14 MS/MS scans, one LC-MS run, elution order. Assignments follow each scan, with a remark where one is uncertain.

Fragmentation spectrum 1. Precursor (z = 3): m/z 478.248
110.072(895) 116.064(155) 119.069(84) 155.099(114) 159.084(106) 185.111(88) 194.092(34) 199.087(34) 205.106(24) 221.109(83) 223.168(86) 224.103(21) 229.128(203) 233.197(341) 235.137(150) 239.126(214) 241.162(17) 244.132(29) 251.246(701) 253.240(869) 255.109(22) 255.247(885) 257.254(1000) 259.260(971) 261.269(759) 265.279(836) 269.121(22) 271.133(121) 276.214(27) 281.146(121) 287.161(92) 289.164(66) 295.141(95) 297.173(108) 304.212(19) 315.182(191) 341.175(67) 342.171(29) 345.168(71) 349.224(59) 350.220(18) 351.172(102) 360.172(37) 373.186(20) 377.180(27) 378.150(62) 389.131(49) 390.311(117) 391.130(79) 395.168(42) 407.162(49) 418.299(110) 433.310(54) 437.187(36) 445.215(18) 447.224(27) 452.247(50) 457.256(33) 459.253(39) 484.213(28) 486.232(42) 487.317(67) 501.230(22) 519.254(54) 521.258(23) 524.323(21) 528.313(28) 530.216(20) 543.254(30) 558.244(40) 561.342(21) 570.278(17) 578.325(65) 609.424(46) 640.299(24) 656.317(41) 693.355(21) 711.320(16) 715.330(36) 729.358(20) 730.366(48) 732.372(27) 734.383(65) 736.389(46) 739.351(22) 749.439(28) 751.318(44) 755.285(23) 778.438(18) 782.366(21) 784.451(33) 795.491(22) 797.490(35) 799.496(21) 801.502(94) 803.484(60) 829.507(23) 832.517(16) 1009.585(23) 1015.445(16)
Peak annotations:
  519.25 y4
  656.32 y5
  1015.45 y8
  418.30 b1
  578.33 b2
  373.19 y3-NH3
  390.31 a1
  110.07 Imm-H
Putative IDs: {"[+304.2071]-IC[+57.0215]AQHEQSR": 0.90}
Modified residues: a TMTpro tag on the N-terminus and carbamidomethylation on C2

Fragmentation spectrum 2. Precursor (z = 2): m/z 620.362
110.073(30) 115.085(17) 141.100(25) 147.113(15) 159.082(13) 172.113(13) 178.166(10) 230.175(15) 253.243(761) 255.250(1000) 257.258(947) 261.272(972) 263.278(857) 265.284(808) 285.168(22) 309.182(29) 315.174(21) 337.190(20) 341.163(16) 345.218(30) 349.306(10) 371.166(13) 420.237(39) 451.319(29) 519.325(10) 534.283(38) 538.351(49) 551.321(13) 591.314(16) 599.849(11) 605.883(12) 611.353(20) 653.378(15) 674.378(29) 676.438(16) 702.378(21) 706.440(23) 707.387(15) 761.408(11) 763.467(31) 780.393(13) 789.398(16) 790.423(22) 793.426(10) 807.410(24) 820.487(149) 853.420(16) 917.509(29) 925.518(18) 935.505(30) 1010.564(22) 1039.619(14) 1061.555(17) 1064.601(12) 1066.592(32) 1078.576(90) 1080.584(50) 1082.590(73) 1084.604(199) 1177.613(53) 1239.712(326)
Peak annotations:
  451.32 y1
  538.35 y2
  706.44 y4
  763.47 y5
  820.49 y6
  420.24 b1
  534.28 b3
  702.38 b5
  789.40 b6
  345.22 y4-NH3^2+
  674.38 a5
  761.41 a6
  611.35 precursor-H2O^2+
  1239.71 precursor
Putative IDs: {"[+304.2071]-DGGPASK[+304.2071]": 0.90}
Modified residues: a TMTpro tag on the N-terminus and a TMTpro tag on K7
Protein match: SWI/SNF complex subunit SMARCC1 isoform X2 (Smarcc1, A0A8C2LFA2)
Species: Cricetulus griseus

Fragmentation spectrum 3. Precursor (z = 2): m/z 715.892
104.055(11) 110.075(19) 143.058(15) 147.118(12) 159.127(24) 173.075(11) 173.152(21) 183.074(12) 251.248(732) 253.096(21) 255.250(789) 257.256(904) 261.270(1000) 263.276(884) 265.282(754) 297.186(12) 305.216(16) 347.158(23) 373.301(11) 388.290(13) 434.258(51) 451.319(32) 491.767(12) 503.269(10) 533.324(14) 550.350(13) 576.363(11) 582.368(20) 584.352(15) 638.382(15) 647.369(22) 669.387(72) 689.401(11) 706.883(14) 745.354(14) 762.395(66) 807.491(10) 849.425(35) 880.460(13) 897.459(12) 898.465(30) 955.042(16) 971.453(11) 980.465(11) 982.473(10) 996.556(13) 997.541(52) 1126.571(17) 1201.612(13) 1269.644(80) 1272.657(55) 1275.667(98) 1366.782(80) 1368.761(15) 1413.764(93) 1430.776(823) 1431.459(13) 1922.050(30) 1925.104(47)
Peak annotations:
  451.32 y1
  582.37 y2
  669.39 y3
  898.47 y5
  997.54 y6
  434.26 b1
  533.32 b2
  647.37 b3
  762.40 b4
  849.43 b5
  980.47 b6
  880.46 y5-H2O
  706.88 precursor-H2O^2+
  1430.78 precursor
  104.06 Imm-M
  305.22 whole tag
Putative IDs: {"[+304.2071]-EVNDSMK[+304.2071]": 0.90}
Modified residues: a TMTpro tag on the N-terminus and a TMTpro tag on K7

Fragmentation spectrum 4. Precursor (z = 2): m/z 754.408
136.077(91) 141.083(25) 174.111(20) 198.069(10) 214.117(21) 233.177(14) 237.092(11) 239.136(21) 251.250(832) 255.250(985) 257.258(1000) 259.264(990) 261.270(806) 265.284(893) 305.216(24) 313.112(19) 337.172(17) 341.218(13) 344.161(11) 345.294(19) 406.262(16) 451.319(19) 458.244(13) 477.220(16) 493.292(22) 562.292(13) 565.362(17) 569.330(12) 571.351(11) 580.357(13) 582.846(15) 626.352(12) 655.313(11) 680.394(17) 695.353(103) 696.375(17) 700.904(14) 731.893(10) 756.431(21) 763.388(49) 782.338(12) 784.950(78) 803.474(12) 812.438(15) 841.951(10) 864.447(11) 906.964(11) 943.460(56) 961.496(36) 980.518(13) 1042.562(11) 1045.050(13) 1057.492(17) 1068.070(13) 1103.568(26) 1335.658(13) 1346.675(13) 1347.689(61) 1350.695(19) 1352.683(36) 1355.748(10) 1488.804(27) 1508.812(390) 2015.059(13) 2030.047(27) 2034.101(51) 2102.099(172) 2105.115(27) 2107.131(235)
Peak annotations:
  451.32 y1
  565.36 y2
  680.39 y3
  406.26 b1
  569.33 b2
  626.35 b3
  943.46 b6
  1057.49 b7
  864.45 y5-H2O
  136.08 Imm-Y
  305.22 whole tag
Putative IDs: {"[+304.2071]-TYGAMDNK[+304.2071]": 0.90}
Modified residues: a TMTpro tag on the N-terminus and a TMTpro tag on K8

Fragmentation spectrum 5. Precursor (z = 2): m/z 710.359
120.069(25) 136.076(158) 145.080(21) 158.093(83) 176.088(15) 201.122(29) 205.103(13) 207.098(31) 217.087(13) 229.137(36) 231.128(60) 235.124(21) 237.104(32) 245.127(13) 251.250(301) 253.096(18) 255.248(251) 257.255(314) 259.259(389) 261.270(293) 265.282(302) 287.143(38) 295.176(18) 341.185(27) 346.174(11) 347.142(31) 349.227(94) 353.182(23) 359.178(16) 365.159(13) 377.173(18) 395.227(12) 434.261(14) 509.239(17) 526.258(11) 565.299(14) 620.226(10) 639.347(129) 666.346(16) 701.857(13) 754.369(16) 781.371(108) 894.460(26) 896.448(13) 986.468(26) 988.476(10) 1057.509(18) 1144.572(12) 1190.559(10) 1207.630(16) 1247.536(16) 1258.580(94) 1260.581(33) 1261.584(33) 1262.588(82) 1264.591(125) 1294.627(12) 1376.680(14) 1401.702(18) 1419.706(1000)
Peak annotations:
  526.26 y4
  639.35 y5
  754.37 y6
  986.47 y8
  434.26 b1
  565.30 b2
  666.35 b3
  781.37 b4
  894.46 b5
  1057.51 b6
  1144.57 b7
  158.09 y1-NH3
  346.17 y3-NH3
  509.24 y4-NH3
  701.86 precursor-NH3^2+
  1419.71 precursor
  136.08 Imm-Y
Putative IDs: {"[+304.2071]-EMTDIYSTR": 0.90}
Modified residues: a TMTpro tag on the N-terminus

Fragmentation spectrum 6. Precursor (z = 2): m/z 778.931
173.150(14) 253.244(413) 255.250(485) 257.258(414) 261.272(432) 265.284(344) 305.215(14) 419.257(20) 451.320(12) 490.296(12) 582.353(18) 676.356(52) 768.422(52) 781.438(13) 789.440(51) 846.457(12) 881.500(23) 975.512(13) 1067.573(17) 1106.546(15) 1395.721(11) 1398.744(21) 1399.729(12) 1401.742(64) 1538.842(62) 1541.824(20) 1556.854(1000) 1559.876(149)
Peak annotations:
  451.32 y1
  582.35 y2
  768.42 y4
  881.50 y5
  1067.57 y7
  419.26 b1
  490.30 b2
  676.36 b4
  789.44 b5
  846.46 b6
  975.51 b7
  1106.55 b8
  1556.85 precursor
  305.22 whole tag
Putative IDs: {"[+304.2071]-NAGEIGEMK[+304.2071]": 0.90}
Modified residues: a TMTpro tag on the N-terminus and a TMTpro tag on K9
Protein match: Y box protein 3 (A0A8C2MGZ1)
Species: Cricetulus griseus

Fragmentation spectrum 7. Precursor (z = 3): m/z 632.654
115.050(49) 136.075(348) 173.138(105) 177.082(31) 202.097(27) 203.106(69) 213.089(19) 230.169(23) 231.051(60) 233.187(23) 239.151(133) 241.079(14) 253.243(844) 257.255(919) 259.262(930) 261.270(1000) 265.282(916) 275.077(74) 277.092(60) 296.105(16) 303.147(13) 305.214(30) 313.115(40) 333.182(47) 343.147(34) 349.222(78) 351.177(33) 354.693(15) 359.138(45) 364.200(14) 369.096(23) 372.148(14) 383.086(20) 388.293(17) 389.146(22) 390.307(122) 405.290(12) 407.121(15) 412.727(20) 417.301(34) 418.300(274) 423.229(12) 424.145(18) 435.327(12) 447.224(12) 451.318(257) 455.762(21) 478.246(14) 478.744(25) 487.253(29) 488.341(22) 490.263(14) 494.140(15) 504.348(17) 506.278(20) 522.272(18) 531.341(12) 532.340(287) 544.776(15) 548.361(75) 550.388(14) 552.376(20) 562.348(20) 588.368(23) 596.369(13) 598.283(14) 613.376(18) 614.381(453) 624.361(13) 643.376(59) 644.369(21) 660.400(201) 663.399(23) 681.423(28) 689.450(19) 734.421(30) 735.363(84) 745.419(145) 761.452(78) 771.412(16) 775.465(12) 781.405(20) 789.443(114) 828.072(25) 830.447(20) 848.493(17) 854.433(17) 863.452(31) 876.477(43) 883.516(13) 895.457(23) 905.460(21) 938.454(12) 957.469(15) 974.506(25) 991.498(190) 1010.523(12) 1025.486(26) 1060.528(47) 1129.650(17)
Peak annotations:
  451.32 y1
  614.38 y2
  745.42 y3
  905.46 y4
  418.30 b1
  532.34 b2
  660.40 b3
  789.44 b4
  876.48 b5
  991.50 b6
  596.37 y2-H2O
  643.38 b3-NH3
  390.31 a1
  504.35 a2
  761.45 a4
  372.15 internal-NQE
  494.14 internal-SDC[+57.0215]M
  136.08 Imm-Y
  305.21 whole tag
Putative IDs: {"[+304.2071]-INQESDC[+57.0215]MYK[+304.2071]": 0.99}
Modified residues: a TMTpro tag on the N-terminus, carbamidomethylation on C7 and a TMTpro tag on K10

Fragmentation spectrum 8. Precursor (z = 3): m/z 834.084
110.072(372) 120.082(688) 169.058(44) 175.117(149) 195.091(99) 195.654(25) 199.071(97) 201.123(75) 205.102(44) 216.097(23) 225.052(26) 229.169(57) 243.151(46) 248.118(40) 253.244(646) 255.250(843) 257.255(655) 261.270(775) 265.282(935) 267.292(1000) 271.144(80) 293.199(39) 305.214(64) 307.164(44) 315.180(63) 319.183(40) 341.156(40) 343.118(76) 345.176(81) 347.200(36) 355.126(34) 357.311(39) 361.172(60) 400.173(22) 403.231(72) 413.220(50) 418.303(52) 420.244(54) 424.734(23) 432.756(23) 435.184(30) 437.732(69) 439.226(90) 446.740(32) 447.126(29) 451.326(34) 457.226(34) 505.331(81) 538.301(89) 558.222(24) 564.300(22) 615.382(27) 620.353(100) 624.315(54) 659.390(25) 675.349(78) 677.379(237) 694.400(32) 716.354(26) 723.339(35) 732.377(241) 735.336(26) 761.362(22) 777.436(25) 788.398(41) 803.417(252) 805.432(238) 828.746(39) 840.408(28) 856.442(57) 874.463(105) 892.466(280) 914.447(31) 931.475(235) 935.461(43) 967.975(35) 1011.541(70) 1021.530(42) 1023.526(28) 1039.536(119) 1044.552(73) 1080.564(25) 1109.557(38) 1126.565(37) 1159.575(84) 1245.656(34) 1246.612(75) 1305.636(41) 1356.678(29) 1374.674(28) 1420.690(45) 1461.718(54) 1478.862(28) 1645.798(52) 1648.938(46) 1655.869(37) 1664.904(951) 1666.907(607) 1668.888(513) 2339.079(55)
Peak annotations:
  175.12 y1
  439.23 y3
  538.30 y4
  675.35 y5
  732.38 y6
  803.42 y7
  931.48 y8
  1044.55 y9
  1159.58 y10
  1246.61 y11
  1374.67 y12
  1461.72 y13
  418.30 b1
  505.33 b2
  620.35 b3
  677.38 b4
  805.43 b5
  892.47 b6
  1039.54 b7
  1126.57 b8
  914.45 y8-NH3
  1356.68 y12-H2O
  788.40 b5-NH3
  874.46 b6-H2O
  1021.53 b7-H2O
  1109.56 b8-NH3
  777.44 a5
  1011.54 a7
  110.07 Imm-H
  120.08 Imm-F
  305.21 whole tag
Putative IDs: {"[+304.2071]-LSDGQSFSQSDLQAGHVTYR": 0.99}
Modified residues: a TMTpro tag on the N-terminus

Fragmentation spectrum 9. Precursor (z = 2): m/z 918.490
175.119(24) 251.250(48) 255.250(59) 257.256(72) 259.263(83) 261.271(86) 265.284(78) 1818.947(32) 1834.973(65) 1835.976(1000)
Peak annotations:
  175.12 y1
  1835.98 precursor
Putative IDs: {"[+304.2071]-NVSLNNLSADEVTR": 0.60, "another sequence or form": 0.40}

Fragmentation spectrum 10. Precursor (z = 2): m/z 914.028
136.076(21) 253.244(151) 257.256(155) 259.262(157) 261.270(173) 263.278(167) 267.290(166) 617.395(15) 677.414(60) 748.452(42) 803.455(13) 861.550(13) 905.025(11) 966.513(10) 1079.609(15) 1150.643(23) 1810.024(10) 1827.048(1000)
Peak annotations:
  677.41 y3
  748.45 y4
  861.55 y5
  617.40 b3
  803.46 b5
  966.51 b6
  1079.61 b7
  1150.64 b8
  905.03 precursor-H2O^2+
  1827.05 precursor
  136.08 Imm-Y
Putative IDs: {"[+304.2071]-LAQGEYIAPEK[+304.2071]": 0.90}
Modified residues: a TMTpro tag on the N-terminus and a TMTpro tag on K11

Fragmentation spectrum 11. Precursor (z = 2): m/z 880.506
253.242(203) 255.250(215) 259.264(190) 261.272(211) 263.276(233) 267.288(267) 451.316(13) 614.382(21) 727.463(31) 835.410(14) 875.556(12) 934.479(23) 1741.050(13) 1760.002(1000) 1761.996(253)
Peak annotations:
  451.32 y1
  614.38 y2
  727.46 y3
  835.41 b6
  934.48 b7
  1760.00 precursor
Putative IDs: {"[+304.2071]-AEGASDVVLYK[+304.2071]": 0.90}
Modified residues: a TMTpro tag on the N-terminus and a TMTpro tag on K11
Protein match: Phenylalanine--tRNA ligase beta subunit (Farsb, A0A9J7F7M2)
Species: Cricetulus griseus

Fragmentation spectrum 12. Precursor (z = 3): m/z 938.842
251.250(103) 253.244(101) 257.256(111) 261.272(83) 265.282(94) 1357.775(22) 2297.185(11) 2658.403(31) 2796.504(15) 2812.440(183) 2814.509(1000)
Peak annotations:
  1357.78 y9
  2814.51 precursor
Putative IDs: {"[+304.2071]-ITPDSQEAVPDLPRPDVDNK[+304.2071]": 0.60, "another sequence or form": 0.40}

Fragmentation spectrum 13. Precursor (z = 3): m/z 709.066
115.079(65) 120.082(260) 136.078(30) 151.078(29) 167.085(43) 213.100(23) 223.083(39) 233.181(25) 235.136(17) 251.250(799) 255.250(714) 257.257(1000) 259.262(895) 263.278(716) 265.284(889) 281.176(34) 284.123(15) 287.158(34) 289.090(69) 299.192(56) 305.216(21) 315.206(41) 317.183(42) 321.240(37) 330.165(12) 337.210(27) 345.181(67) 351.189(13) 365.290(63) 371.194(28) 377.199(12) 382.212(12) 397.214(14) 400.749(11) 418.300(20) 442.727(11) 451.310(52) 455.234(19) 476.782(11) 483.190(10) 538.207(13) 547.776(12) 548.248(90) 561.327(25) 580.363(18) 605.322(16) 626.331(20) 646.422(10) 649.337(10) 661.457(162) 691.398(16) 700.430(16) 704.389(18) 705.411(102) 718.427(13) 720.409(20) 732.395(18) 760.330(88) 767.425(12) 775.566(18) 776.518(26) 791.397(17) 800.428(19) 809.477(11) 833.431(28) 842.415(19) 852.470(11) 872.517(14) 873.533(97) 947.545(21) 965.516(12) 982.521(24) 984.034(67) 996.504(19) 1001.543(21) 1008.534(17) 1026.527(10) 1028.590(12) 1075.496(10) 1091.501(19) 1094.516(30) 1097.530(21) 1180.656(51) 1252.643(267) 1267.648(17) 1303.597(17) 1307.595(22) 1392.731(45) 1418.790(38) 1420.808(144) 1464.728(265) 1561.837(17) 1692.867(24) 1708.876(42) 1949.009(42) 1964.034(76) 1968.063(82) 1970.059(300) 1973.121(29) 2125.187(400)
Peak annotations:
  661.46 y3
  873.53 y5
  418.30 b1
  705.41 b4
  852.47 b5
  1252.64 b8
  1464.73 b10
  2125.19 precursor
  120.08 Imm-F
  305.22 whole tag
Putative IDs: {"[+304.2071]-LTADFREDPDPLK[+304.2071]": 0.85, "another sequence or form": 0.15}
Modified residues: a TMTpro tag on the N-terminus and a TMTpro tag on K13
Protein match: Aspartate aminotransferase (Got1, G3GZZ0)
Species: Cricetulus griseus

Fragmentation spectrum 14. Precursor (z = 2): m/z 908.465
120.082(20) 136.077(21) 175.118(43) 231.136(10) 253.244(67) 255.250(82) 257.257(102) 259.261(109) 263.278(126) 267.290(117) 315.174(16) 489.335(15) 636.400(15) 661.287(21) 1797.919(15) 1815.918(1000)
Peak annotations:
  175.12 y1
  661.29 y5
  489.34 b2
  636.40 b3
  1815.92 precursor
  120.08 Imm-F
  136.08 Imm-Y
Putative IDs: {"[+304.2071]-AIFQYIDENQDR": 0.90}
Modified residues: a TMTpro tag on the N-terminus
Protein match: Cytosolic non-specific dipeptidase (Cndp2, G3I692)
Species: Cricetulus griseus

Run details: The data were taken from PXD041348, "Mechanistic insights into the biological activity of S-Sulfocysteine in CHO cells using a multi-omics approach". Taxonomy: Cricetulus griseus. Sample conditions: run type: fraction series; strain: CHO-K1 GS; material: cells; extract: tryptic peptides, high pH reversed-phase fraction; fraction: fraction 2. For digestion, trypsin was used. Instrument for these spectra: timsTOF Pro.